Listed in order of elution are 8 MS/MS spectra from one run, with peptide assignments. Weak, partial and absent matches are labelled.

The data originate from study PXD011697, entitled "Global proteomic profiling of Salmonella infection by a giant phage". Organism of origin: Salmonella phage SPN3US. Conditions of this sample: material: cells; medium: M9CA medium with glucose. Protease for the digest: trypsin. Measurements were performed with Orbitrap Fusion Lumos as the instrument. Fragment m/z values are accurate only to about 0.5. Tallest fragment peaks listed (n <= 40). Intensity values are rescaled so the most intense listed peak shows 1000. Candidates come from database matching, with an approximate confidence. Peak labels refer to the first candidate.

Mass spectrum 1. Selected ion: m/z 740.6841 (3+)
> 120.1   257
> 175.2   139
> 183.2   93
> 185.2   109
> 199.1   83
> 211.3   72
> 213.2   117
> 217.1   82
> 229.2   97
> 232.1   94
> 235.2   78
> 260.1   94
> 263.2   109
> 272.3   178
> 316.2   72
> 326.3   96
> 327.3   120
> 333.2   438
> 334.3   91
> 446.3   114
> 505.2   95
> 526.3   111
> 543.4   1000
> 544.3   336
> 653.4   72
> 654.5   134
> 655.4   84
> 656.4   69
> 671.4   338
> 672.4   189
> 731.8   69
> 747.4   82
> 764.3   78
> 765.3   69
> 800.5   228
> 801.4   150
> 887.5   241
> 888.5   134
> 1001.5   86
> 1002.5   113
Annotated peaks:
m/z 175.2: y1 +R
m/z 333.2: y3 +GT
m/z 446.3: y4 +I
m/z 543.4: y5 +P
m/z 272.3: y5++
m/z 671.4: y6 +Q
m/z 800.5: y7 +E
m/z 887.5: y8 +S
m/z 1001.5: y9 +N
m/z 263.2: b2 +FD
m/z 505.2: b5 +GNA
m/z 764.3: b7 +C[Carbamidomethyl]V
m/z 316.2: y3-NH3
m/z 526.3: y5-NH3
m/z 653.4: y6-H2O
m/z 654.5: y6-NH3
m/z 747.4: b7-NH3
m/z 235.2: a2
m/z 120.1: Imm-F
m/z 544.3: y5 13C
m/z 801.4: y7 13C
m/z 888.5: y8 13C
ID: FDGNAC[Carbamidomethyl]VILNN[Deamidated]NSEQPIGTR 30% or FDGNAC[Carbamidomethyl]VILNNN[Deamidated]SEQPIGTR 30% or FDGNAC[Carbamidomethyl]VILN[Deamidated]NNSEQPIGTR 30%
Same sequence; the site is what is uncertain.

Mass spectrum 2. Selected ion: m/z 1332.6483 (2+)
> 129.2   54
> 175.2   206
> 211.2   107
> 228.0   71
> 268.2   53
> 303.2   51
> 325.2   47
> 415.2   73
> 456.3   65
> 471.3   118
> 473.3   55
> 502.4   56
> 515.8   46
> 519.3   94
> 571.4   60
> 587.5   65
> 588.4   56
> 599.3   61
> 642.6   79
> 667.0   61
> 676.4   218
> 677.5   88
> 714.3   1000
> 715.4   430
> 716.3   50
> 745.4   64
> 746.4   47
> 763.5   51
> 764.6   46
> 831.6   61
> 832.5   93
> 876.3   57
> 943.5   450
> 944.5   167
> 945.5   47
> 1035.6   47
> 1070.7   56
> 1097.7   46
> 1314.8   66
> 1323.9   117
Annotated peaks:
m/z 175.2: y1 +R
m/z 676.4: y6
m/z 763.5: y7 +S
m/z 876.3: y8 +I
m/z 1070.7: y10 +GH
m/z 471.3: b4
m/z 599.3: b5 +Q
m/z 714.3: b6 +D
m/z 943.5: b9 +GGD
m/z 745.4: y7-H2O
m/z 211.2: b2-NH3
m/z 325.2: b3-NH3
m/z 571.4: a5
m/z 677.5: y6 13C
m/z 715.4: b6 13C
m/z 944.5: b9 13C
ID: ARNEQDGGDLVYFQGHISPGIYAR isolated at M+1 80% or ARNEQDGGDLVYFQ[Deamidated]GHISPGIYAR 5%
Either deamidation, or the instrument picked a heavier isotope.

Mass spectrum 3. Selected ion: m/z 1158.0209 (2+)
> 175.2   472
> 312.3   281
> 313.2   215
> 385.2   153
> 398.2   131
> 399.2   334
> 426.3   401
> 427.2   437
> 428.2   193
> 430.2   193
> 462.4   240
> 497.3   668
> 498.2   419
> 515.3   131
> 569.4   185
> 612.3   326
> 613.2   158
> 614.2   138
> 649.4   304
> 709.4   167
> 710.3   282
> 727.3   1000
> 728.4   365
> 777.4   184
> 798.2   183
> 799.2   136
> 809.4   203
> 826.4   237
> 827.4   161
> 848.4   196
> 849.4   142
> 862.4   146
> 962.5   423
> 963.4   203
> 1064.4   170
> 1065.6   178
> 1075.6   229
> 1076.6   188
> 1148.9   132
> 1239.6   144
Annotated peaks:
m/z 175.2: y1 +R
m/z 312.3: y2 +H
m/z 399.2: y3 +S
m/z 649.4: y5 +SY
m/z 777.4: y6 +Q
m/z 848.4: y7 +A
m/z 962.5: y8 +N
m/z 1075.6: y9 +L
m/z 428.2: b4
m/z 827.4: b8
m/z 710.3: b7-H2O
m/z 809.4: b8-H2O
m/z 1148.9: prec-H2O++
m/z 963.4: y8 13C
m/z 1076.6: y9 13C
ID: [Formyl]-LGDNANDVYSYLNAQSYSHR 75%

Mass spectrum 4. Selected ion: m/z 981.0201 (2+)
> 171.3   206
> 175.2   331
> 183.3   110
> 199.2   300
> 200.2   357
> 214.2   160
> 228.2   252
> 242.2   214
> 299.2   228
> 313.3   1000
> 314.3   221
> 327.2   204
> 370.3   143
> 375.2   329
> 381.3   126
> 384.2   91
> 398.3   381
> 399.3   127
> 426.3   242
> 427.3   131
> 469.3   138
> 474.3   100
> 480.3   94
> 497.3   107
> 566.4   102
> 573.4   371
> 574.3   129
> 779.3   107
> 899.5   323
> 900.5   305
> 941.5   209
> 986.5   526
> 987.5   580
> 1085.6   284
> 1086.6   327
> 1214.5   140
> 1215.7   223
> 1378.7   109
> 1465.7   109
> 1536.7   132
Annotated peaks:
m/z 175.2: y1 +R
m/z 375.2: y3 +SI
m/z 474.3: y4 +V
m/z 573.4: y5 +V
m/z 899.5: y8 +PND
m/z 986.5: y9 +S
m/z 1085.6: y10 +V
m/z 1214.5: y11 +Q[Deamidated]
m/z 199.2: b2 +VV
m/z 313.3: b3 +N
m/z 426.3: b4 +I
m/z 497.3: b5 +A
m/z 480.3: b5-NH3
m/z 566.4: b6-H2O
m/z 171.3: a2
m/z 398.3: a4
m/z 469.3: a5
m/z 574.3: y5 13C
ID: VVNIASYQ[Deamidated]VSPNDVVSIR 50% or VVNIASYQVSPN[Deamidated]DVVSIR 40%
Same sequence; the site is what is uncertain.

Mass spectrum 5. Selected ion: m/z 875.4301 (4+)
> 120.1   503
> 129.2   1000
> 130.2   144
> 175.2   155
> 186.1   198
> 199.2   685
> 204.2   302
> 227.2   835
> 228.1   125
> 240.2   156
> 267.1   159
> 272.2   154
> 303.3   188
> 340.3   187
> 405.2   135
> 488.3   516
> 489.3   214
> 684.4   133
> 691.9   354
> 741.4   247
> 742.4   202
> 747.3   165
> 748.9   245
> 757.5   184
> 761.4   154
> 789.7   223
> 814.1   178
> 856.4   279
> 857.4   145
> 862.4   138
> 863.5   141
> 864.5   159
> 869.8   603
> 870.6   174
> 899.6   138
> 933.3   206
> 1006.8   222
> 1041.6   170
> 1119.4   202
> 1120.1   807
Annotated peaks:
m/z 204.2: y2 +GK
m/z 303.3: y3 +V
m/z 488.3: y5 +GQ
m/z 684.4: y7 +PV
m/z 741.4: y8 +G
m/z 856.4: y9 +N[Deamidated]
m/z 1041.6: y11 +GQ
m/z 227.2: b2 +LI
m/z 340.3: b3 +L
m/z 129.2: y1-H2O
m/z 186.1: y2-H2O
m/z 199.2: a2
m/z 120.1: Imm-F
m/z 489.3: y5 13C
m/z 857.4: y9 13C
ID: LILPDQGLHVDGGQYDMVNAFSSGQN[Deamidated]GPVGQVGK 85%
Modified residues: deamidation on N26; Chemical formula: C152H236N42O51S; Calculated mass: 3497.6885 Da; Share of listed intensity explained: 50%; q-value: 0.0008; From protein: Putative virion structural protein 24 (SPN3US_0255, G5DEZ8); Order not shown by the fragments: P4-S23, G24-Q25, P28-V29, G30-Q31, G33-K34

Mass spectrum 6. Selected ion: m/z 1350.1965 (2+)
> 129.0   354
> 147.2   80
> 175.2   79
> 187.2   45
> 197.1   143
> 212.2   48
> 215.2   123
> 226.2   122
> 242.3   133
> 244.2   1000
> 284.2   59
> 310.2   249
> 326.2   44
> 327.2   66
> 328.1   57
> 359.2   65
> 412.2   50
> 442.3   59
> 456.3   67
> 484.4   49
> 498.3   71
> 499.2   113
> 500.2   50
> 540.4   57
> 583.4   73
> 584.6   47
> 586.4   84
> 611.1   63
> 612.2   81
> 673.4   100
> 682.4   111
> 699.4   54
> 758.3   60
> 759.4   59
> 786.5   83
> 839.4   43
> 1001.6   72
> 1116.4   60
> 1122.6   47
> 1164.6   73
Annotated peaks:
m/z 147.2: y1 +K
m/z 244.2: y2 +P
m/z 359.2: y3 +D
m/z 586.4: y5 +NL
m/z 673.4: y6 +S
m/z 786.5: y7 +L
m/z 1001.6: y9 +SQ
m/z 1164.6: y10 +Y
m/z 1122.6: y20++
m/z 215.2: b2 +[Delta:H(2)C(2)]-ST
m/z 456.3: b4 +LK
m/z 682.4: b6 +PE
m/z 129.0: y1-H2O
m/z 226.2: y2-H2O
m/z 197.1: b2-H2O
m/z 310.2: b3-H2O
m/z 187.2: a2
ID: [Delta:H(2)C(2)]-STLKPEGQQALDQLYSQLSNLDPK 85%
Modified residues: an acetaldehyde adduct on the N-terminus; Calculated mass: 2698.3814 Da; Share of listed intensity explained: 66%; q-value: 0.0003; Order not shown by the fragments: S1-T2, L3-K4, P5-E6, G7-L14, S16-Q17, N20-L21

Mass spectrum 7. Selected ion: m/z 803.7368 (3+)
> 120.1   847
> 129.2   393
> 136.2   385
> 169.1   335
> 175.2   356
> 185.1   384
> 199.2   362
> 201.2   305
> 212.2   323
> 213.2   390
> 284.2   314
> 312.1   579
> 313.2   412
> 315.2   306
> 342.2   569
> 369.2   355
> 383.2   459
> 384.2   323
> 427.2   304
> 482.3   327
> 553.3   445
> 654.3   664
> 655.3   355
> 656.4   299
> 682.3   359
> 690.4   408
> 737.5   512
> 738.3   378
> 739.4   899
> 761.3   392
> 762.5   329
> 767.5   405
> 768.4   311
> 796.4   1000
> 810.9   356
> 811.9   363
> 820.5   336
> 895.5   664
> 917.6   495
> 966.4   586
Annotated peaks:
m/z 739.4: y6
m/z 796.4: y7 +G
m/z 895.5: y8 +V
m/z 966.4: y9 +A
m/z 342.2: b4
m/z 682.3: b8
m/z 917.6: b19++
m/z 136.2: Imm-Y
ID: [Acetyl]-AGNGLGGLSTMLSEIAVGYDNSLK 35%

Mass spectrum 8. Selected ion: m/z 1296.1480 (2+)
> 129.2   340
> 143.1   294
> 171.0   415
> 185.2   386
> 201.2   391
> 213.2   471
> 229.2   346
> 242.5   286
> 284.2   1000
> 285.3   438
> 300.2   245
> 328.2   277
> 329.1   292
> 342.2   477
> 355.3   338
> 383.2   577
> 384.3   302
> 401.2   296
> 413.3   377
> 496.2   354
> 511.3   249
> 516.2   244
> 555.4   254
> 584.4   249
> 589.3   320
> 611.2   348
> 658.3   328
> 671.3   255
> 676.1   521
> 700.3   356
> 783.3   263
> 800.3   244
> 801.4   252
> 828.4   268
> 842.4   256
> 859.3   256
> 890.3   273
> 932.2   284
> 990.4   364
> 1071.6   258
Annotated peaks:
m/z 658.3: y6
m/z 842.4: y8 +IA
m/z 229.2: b2 +LD
m/z 342.2: b3 +I
m/z 413.3: b4 +A
m/z 700.3: b7 +TGE
m/z 801.4: b8 +T
m/z 129.2: y1-H2O
m/z 783.3: b8-H2O
m/z 201.2: a2
ID: LDIATGETIEFAEVLM[Oxidation]IAN[Ammonia-loss]GEEVK 30%